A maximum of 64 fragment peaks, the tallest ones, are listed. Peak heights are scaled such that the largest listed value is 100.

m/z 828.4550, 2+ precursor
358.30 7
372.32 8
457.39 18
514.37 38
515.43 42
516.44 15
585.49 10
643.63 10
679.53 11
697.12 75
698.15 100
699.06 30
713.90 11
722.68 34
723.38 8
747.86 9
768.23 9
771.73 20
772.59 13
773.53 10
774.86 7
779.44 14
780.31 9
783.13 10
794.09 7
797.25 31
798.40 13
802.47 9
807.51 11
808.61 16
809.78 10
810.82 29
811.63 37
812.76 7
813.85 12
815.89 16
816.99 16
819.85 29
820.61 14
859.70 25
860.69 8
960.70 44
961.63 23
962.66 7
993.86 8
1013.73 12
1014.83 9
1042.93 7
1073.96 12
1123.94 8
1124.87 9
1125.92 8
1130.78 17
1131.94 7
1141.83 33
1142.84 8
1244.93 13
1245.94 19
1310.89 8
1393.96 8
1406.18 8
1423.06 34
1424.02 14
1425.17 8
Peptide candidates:
1. VLAGANGLTSEQPAISK 99%
Molecular formula: C71H122N20O25; Matched intensity: 37%; Bonds covered: 9 of 16; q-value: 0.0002; Neutral mass: 1654.895 Da; Residues whose order the peaks leave open: V1-L2, A3-A5, S10-E11, P13-I15, S16-K17
Annotated peaks: 515.43 y5; 643.63 y6; 859.70 y8; 960.70 y9; 1073.96 y10; 1130.78 y11; 1244.93 y12; 722.68 y15^2+; 1013.73 b11; 1141.83 b12; 1423.06 b15; 679.53 b8-17; 1123.94 b12-18; 1124.87 b12-17; 819.85 precursor-18^2+; 516.44 y5 isotope; 860.69 y8 isotope; 961.63 y9 isotope; 1014.83 b11 isotope; 1125.92 b12-17 isotope; 1131.94 y11 isotope; 1142.84 b12 isotope; 1424.02 b15 isotope

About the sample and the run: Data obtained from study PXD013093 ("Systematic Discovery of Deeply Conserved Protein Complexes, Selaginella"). The sample under study is from Selaginella moellendorffii. Recorded for this sample: run type: fraction series; material: green tissue; extract: native protein extract, size exclusion chromatography; fraction: SEC fraction 12. The proteins underwent trypsin digestion. MS instrument: Orbitrap Fusion Lumos. Expect fragment mass errors of up to 0.5 m/z.